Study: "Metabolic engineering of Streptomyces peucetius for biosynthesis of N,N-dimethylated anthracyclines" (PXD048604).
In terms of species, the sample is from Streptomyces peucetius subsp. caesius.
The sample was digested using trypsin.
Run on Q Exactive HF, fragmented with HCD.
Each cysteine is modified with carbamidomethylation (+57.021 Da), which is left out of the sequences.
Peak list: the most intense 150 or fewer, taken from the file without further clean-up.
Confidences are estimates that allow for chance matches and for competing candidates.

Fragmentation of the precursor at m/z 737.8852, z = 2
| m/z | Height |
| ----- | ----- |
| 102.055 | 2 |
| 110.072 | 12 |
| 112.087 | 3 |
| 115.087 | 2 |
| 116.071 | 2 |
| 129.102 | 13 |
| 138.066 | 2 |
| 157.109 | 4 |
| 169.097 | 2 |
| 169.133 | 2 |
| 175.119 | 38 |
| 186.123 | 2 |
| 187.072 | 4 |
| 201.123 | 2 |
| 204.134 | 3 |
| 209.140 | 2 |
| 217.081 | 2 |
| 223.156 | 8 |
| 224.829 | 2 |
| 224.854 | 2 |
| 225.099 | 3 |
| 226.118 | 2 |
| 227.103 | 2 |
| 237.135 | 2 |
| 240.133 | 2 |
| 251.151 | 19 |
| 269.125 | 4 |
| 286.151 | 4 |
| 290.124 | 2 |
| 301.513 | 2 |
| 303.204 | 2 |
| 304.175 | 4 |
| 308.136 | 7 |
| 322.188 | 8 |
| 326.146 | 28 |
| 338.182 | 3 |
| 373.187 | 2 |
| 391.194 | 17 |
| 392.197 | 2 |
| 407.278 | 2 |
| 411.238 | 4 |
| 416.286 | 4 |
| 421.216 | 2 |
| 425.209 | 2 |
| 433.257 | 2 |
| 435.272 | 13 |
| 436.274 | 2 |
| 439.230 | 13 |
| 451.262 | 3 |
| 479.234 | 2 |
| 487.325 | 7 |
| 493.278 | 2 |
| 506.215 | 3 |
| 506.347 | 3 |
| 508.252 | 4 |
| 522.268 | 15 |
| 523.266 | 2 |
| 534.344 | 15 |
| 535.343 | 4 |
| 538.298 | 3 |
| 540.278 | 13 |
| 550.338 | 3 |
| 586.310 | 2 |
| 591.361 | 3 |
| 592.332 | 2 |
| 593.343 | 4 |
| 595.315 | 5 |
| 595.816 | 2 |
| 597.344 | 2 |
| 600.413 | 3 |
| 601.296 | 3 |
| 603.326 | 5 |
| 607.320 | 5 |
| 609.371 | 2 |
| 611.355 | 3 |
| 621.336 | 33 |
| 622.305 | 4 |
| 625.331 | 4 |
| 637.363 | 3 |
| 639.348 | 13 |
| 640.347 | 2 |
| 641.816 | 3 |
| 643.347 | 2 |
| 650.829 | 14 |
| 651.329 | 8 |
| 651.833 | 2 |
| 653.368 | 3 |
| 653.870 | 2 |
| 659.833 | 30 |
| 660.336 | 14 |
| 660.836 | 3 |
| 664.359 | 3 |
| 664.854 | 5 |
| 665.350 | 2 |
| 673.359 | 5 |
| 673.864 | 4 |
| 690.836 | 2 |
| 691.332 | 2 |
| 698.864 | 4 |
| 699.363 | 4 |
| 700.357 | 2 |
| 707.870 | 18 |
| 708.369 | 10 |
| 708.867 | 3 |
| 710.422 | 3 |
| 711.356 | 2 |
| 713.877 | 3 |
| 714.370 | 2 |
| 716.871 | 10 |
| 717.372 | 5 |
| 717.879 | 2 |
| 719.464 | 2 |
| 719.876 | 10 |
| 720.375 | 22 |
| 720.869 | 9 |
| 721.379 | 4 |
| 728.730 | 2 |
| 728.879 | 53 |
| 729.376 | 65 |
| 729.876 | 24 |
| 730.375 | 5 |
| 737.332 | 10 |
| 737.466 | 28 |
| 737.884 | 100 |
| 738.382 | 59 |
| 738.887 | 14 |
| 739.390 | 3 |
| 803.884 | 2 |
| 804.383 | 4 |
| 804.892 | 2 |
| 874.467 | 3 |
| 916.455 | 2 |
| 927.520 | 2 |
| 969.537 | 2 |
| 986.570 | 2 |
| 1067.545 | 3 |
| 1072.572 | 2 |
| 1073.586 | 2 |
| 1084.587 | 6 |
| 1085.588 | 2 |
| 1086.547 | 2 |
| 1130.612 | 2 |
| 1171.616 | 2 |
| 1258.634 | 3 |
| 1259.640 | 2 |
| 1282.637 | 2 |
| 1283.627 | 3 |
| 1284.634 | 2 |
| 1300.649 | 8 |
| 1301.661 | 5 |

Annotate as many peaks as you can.
  175.119 y1 +R
  391.194 y3 +SE
  506.215 y4 +D
  874.467 y7 +VLR
  595.315 y10^2 +VSE
  673.359 y11^2 +R
  286.151 b2 +ER
  601.296 b5 +VSE
  700.357 b6 +V
  969.537 b8 +LR
  1084.587 b9 +D
  1171.616 b10 +S
  586.310 b10^2
  1300.649 b11 +E
  650.829 b11^2
  157.109 y1-18
  373.187 y3-18
  664.359 y11-18^2
  664.854 y11-17^2
  269.125 b2-17
  1067.545 b9-17
  1282.637 b11-18
  1283.627 b11-17
  641.816 b11-18^2
  102.055 a1
  728.879 parent-18^2
  729.376 parent-17^2
  737.884 parent^2
  112.087 R-17 immonium
  392.197 y3 M+1
  595.816 y10^2 M+1
  651.329 b11^2 M+1
  651.833 b11^2 M+2
  665.350 y11-17^2 M+1
  673.864 y11^2 M+1
  729.876 parent-17^2 M+1
  730.375 parent-17^2 M+2
  738.382 parent^2 M+1
  738.887 parent^2 M+2
  739.390 parent^2 M+3
  1085.588 b9 M+1
  1284.634 b11-17 M+1
  1301.661 b11 M+1

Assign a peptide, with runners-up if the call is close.
ERVSEVLRDSER
Certainty: very high
Alternatives: nothing close

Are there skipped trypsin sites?
Missed sites: 2, after R2 and R8.

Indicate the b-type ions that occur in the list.
b2, b5, b6, b8, b9, b10 and b11.

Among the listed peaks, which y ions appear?
y1, y3, y4, y7, y10 and y11.

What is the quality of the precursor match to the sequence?
Theory gives m/z 737.8841; the error is then +1.5 ppm.